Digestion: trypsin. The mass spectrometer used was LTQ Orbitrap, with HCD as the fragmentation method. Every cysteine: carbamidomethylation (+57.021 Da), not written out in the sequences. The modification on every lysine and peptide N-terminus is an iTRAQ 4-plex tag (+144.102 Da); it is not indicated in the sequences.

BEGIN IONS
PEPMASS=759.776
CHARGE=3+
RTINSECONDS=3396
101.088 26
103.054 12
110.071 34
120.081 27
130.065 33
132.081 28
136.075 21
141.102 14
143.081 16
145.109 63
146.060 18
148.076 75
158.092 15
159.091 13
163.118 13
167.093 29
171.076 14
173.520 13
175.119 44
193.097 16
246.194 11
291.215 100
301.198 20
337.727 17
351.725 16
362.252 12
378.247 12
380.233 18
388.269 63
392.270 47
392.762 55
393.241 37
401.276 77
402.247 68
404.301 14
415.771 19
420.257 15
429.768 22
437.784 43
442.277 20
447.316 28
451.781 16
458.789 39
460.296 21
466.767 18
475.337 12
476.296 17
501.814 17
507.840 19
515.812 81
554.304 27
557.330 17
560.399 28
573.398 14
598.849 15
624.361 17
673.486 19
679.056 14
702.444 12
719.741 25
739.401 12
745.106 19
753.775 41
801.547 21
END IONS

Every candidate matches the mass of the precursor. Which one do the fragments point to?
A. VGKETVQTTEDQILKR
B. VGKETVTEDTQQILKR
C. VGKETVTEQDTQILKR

Candidate A: VGKETVQTTEDQILKR. The counts of b and y ions that match are 15 for A, 12 for B and 12 for C.

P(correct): 0.99
Assigned peaks: b7++ (515.812) | y5++ (401.276) | b5++ (402.247) | cleaved tag (145.109) | y5-NH3++ (392.762) | y1 (175.119) | precursor-H2O+++ (753.775) | y6++ (458.789) | b5-H2O++ (393.241) | y3 (560.399) | y2 (447.316) | y5 (801.547) | b2 (301.198) | y4 (673.486) | y9++ (624.361) | b8-H2O++ (557.330) | b4++ (351.725) | b6++ (451.781) | y1-NH3 (158.092) | b3 (573.398) | b4 (702.444)